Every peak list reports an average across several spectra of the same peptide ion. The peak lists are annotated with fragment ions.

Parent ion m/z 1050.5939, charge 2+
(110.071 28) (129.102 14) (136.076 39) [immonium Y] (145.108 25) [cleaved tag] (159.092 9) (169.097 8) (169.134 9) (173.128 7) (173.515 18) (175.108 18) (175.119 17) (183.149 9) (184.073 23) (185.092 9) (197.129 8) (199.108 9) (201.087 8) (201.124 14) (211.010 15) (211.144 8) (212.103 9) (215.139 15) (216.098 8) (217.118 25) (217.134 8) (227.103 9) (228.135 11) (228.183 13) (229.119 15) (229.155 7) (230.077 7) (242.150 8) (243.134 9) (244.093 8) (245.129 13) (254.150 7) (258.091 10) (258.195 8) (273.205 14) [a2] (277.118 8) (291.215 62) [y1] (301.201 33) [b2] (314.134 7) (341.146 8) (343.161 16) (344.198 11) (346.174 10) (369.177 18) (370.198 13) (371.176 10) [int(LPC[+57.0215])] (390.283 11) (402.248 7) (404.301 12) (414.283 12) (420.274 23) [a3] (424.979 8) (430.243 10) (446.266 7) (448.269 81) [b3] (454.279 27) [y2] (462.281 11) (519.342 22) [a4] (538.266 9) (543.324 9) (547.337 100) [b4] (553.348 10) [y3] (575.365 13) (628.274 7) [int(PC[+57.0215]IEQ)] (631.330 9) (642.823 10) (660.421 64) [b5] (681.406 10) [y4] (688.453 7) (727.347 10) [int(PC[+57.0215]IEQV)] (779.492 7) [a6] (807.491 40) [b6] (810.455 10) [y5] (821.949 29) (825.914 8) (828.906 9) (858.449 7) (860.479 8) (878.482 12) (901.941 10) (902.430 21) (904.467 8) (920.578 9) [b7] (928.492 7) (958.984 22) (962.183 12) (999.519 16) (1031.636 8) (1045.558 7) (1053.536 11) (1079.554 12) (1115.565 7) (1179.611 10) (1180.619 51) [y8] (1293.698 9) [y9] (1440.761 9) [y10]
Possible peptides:
1. [+144.1021]-GVFVIFLPC[+57.0215]IEQVYK[+144.1021], probability 99%
Mods: an iTRAQ 4-plex tag on the N-terminus, carbamidomethylation on C9 and an iTRAQ 4-plex tag on K15
Formula: C96[13C]6H158N20[15N]2O23S
Calculated monoisotopic mass: 2099.1733 Da
Explained intensity: 44%

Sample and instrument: Sample from Plasmodium falciparum. How were the ions fragmented? By HCD.